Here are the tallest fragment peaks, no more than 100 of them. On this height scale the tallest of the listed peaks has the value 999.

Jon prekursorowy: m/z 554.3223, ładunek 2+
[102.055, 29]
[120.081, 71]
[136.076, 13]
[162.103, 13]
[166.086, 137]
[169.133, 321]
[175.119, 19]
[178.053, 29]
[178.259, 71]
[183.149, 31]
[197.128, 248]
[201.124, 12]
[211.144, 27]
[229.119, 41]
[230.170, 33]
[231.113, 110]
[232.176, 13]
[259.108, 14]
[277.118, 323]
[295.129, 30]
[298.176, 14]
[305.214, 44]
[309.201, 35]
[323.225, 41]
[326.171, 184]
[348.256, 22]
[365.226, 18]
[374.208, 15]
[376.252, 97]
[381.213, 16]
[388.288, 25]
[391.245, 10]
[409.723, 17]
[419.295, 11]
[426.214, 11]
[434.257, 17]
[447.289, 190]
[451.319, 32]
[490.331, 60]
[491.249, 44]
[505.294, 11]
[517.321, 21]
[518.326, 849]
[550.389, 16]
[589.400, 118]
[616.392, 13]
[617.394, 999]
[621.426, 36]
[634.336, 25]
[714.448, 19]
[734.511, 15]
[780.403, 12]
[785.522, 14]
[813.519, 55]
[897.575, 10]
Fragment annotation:
immonium E	102.055
immonium F	120.081
y1	166.086
internal VP-CO	169.133
internal VP	197.128
internal VE-CO	201.124
internal VE	229.119
y2-H2O	277.118
y2	295.129
tag ion	305.214
internal PVE	326.171
a1	348.256
b1	376.252
a2	419.295
b2	447.289
a3	490.331
y4	491.249
b3	518.326
a4	589.400
b4	617.394
b5	714.448
a6	785.522
b6	813.519
Proposed sequence: [TMTpro]-AAAVPVEF (very strong)
Molecular formula: C46[13C]7H83N9[15N]2O14; Calculated monoisotopic mass: 1106.6297 Da; Error: +0.4 ppm; Explained intensity: 83%; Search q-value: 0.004; From protein: Isocitrate dehydrogenase [NAD] subunit, mitochondrial (Idh3b, Q91VA7); Protein positions: 72-79; Precursor neutral mass: 1106.630 Da; Cleavage: one end was not made by the enzyme

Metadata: The sample analysed here came from Mus musculus. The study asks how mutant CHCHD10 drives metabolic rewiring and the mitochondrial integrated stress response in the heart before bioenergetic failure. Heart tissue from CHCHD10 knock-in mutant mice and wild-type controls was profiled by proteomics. Recorded for this sample: material: heart. Peptides were generated by digestion with trypsin. Instrument: Orbitrap Fusion Lumos, HCD.